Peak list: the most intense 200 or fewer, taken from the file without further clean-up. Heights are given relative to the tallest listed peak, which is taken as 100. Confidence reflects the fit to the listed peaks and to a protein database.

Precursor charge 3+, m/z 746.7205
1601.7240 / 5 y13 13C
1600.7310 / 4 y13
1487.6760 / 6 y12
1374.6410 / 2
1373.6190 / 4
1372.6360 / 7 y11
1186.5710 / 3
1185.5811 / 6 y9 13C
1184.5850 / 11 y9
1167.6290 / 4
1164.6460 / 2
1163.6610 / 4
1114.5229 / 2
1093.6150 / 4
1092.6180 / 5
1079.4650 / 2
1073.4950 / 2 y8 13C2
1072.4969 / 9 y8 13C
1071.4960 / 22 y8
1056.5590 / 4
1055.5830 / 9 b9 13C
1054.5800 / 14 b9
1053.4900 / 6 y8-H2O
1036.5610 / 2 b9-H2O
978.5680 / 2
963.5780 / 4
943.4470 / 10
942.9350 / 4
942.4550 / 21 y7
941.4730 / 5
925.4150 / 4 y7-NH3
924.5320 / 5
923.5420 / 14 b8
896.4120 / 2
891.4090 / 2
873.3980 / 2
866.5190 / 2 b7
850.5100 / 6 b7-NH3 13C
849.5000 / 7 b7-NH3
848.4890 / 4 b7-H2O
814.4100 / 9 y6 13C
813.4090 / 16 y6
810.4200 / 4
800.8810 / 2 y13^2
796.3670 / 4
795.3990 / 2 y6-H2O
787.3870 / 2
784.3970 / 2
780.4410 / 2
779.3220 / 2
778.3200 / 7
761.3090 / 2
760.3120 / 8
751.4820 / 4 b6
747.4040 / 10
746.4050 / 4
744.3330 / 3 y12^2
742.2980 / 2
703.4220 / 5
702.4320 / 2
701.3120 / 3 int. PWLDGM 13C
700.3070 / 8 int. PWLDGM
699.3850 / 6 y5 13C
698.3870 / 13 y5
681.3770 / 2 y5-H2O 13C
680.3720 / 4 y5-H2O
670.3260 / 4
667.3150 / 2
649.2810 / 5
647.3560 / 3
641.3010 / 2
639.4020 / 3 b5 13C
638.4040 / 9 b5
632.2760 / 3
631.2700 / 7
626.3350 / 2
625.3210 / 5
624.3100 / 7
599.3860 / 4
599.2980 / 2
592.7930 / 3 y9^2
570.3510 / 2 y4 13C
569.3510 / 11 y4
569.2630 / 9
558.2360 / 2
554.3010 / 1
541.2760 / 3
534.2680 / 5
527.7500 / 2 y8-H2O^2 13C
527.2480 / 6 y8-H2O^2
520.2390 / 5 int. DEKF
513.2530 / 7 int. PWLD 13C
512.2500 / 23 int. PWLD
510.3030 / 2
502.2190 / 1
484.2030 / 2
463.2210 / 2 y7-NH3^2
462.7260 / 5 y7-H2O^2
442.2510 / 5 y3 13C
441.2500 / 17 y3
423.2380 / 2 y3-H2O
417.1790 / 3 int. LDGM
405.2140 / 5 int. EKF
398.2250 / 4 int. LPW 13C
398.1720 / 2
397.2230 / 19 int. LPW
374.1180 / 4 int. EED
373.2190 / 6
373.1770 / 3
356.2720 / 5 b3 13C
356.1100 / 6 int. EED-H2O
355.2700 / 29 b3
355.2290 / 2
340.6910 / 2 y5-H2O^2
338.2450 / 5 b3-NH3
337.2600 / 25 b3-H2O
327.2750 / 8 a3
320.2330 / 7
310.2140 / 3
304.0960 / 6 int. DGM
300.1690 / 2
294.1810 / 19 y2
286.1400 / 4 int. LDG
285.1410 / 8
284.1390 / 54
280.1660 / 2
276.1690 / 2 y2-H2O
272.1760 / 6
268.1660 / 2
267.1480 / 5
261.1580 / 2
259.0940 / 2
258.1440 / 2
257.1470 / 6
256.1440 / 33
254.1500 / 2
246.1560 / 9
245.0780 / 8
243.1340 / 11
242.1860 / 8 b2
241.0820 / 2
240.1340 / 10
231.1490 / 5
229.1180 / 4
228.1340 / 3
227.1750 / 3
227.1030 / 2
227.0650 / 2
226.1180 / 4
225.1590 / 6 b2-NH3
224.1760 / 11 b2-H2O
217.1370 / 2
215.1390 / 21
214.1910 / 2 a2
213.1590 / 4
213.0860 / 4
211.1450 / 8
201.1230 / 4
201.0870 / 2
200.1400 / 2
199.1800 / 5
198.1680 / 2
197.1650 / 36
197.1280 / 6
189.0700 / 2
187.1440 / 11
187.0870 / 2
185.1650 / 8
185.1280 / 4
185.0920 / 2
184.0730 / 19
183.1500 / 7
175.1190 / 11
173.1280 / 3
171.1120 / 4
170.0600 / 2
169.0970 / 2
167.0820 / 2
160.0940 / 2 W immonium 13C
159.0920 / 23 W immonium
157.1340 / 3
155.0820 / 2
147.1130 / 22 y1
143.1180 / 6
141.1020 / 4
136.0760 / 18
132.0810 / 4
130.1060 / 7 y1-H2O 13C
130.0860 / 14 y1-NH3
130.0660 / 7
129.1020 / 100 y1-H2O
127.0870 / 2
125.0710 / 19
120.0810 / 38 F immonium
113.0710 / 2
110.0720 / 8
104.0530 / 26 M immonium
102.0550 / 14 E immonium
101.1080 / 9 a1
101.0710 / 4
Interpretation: KLLPWLDGMLEEDEKFFK
Conf.: 99%
Next best: n/a
Mods: none; Molecular formula: C106H160N22O29S; Share of listed intensity explained: 54%; Bond coverage: 15 of 17; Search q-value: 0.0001; Species: Neurospora crassa; Observed mass: 2237.140 Da

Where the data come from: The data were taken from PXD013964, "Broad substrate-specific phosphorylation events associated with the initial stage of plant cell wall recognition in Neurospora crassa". The specimen is from Neurospora crassa. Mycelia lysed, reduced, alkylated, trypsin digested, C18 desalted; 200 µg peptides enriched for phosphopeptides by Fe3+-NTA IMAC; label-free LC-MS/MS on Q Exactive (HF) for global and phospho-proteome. Sample details: strain: FGSC 2489; genotype: wild type; medium: Vogel's salts, pre-grown on 2% sucrose; treatment: glucomannodextrins; dose: 2 mM; time: 2 minute. Enzyme: trypsin.